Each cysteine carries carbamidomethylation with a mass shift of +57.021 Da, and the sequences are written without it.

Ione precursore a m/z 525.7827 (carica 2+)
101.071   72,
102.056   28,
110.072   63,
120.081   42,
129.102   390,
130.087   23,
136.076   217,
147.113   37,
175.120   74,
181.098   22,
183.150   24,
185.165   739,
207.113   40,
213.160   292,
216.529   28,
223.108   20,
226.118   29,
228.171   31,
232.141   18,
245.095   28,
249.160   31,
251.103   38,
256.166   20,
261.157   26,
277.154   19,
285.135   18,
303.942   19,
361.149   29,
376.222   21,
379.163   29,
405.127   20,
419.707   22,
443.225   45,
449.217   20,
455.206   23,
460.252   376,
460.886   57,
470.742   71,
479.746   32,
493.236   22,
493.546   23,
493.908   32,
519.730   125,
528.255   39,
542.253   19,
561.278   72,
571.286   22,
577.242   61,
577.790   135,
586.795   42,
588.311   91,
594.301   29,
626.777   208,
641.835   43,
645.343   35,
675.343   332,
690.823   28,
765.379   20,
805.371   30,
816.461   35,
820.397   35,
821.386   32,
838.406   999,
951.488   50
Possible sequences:
1) VIYSQPSTR	99%
Modifications: none | Elemental formula: C46H75N13O15 | Precursor error: +0.3 ppm | Matched intensity: 63% | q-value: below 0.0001 | Protein's organism: Mus musculus | Precursor neutral mass: 1049.551 Da
Assigned peaks:
y1 175.12
y4 460.25
y5 588.31
y6 675.34
y7 838.41
y7++ 419.71
y8 951.49
b2 213.16
b3 376.22
y4-NH3 443.23
y5-NH3 571.29
y7-H2O 820.40
y7-NH3 821.39
a2 185.17
internal-YS-CO 223.11
internal-QP 226.12
internal-IY-CO 249.16
internal-YS 251.10
internal-IY 277.15
internal-YSQ-H2O 361.15
internal-YSQ 379.16
imm(Q) 101.07
imm(Y) 136.08

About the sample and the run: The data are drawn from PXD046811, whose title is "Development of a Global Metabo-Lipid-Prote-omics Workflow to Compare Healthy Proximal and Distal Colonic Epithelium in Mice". This one is from Mus musculus. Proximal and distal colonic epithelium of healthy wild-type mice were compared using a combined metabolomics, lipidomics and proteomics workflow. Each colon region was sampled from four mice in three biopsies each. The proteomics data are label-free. The sample: genotype: wild type; health: healthy. Digestion: trypsin. Instrument = Q Exactive HF-X; fragmentation = HCD.